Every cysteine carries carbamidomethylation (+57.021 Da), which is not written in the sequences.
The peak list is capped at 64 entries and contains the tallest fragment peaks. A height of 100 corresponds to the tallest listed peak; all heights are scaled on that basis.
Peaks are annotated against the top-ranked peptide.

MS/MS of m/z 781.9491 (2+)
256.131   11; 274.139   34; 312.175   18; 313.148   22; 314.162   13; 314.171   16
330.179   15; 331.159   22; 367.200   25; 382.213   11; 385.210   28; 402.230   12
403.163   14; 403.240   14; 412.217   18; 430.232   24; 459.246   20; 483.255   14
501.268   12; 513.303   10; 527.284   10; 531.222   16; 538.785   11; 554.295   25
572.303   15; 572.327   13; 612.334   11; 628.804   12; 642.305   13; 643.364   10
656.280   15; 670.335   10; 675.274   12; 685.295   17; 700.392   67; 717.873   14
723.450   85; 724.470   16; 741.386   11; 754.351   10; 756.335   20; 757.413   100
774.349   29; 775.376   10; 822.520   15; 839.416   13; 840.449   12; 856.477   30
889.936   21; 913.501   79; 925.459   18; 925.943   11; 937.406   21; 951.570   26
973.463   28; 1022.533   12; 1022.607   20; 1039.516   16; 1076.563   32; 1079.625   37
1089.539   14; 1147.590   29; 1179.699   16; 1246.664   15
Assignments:
| m/z | ion |
|---|---|
| 723.450 | y7 |
| 822.520 | y8 +V |
| 951.570 | y9 +E |
| 1022.607 | y10 +A |
| 1079.625 | y11 +G |
| 314.171 | b3 +EAL |
| 385.210 | b4 +A |
| 612.334 | b7 +VGA |
| 741.386 | b8 +E |
| 840.449 | b9 +V |
| 367.200 | b4-H2O |
Assignment: EALAVGAEVPGPAIIR (prob. 0.90)
Calculated mass: 1561.8828 Da
Mass error: +0.5 ppm
Bond coverage: 7 of 15
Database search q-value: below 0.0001
Protein's organism: Caulobacter vibrioides
Observed mass: 1561.884 Da
Order taken from the database: E1-L3, P10-R16

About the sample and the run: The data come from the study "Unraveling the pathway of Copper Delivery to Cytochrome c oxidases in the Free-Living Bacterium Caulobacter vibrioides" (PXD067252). Taxonomy: Caulobacter vibrioides NA1000. The sample was digested using trypsin. These spectra were measured on timsTOF Pro.